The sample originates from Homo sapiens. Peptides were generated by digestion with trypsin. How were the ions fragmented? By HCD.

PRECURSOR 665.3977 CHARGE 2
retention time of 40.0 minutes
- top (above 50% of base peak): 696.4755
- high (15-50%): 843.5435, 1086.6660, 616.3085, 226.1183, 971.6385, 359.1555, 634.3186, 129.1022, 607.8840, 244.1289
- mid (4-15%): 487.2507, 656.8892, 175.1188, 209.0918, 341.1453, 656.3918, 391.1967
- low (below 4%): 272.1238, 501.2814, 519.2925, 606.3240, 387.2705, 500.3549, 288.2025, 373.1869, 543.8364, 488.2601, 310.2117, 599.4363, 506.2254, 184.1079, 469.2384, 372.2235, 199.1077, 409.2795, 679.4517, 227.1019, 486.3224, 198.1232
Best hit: DKDKFPVLVLR 0.99
Modifications: none
Elemental formula: C62H104N16O16
Theoretical neutral mass: 1328.7816 Da
From protein: Protocadherin alpha-10 (PCDHA10, Q9Y5I2)
Species: Homo sapiens
Order not fixed by the main ion series: P6-V7
Fragment ions: y6 696.4755, y7 843.5435, y9 1086.6660, b5-H2O 616.3085, b2-H2O 226.1183, y8 971.6385, b3 359.1555, b5 634.3186, y10++ 607.8840, b2 244.1289, b4 487.2507, precursor-NH3++ 656.8892, y1 175.1188, b3-H2O 341.1453, precursor-H2O++ 656.3918, internal-DKF 391.1967, internal-KDKF 519.2925, a5 606.3240, y3 387.2705, y4 500.3549, y2 288.2025, y9++ 543.8364, internal-PVL 310.2117, b4-H2O 469.2384, internal-KDK 372.2235, internal-PVLV 409.2795, y6-NH3 679.4517, b2-NH3 227.1019, y8++ 486.3224